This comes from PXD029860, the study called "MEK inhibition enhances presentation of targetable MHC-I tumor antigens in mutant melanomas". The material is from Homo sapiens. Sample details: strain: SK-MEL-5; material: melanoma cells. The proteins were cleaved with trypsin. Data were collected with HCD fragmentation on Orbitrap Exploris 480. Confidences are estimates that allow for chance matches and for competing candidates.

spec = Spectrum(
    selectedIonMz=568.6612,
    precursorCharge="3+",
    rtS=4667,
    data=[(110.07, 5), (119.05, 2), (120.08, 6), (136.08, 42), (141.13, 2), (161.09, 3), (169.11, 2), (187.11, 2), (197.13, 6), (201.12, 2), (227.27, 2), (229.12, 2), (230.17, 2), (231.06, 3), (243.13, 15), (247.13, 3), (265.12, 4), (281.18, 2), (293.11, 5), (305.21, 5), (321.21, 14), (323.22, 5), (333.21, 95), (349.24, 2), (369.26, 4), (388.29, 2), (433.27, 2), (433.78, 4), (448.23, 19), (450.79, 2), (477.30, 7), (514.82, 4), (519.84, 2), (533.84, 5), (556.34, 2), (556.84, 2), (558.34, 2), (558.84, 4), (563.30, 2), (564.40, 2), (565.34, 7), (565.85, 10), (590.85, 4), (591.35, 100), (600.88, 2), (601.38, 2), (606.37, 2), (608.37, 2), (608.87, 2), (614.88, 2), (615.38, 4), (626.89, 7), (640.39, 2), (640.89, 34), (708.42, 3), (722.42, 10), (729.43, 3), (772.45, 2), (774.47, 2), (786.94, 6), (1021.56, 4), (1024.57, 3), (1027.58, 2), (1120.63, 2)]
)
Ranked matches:
  (tmtpro)-K(tmtpro)ESLDVYEL | 0.99
PTMs: a TMTpro tag on the N-terminus and a TMTpro tag on K1; Molecular formula: C65[13C]14H128N12[15N]4O24; Monoisotopic mass: 1702.9638 Da; Precursor error: -1.2 ppm; Intensity explained: 48%; Cleavages seen: 8 of 8; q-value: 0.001; Protein's organism: Homo sapiens; Neutral mass: 1702.962 Da; Order taken from the database: none
Assignments: 136.08 immonium Y, 201.12 int(SL), 229.12 int(LD), 243.13 y2-H2O, 265.12 int(YE-CO), 293.11 int(YE), 305.21 tag ion, 369.26 b1(2+), 433.78 b2(2+), 477.30 b3(2+), 533.84 b4(2+), 591.35 b5(2+), 640.89 b6(2+), 722.42 b7(2+), 786.94 b8(2+)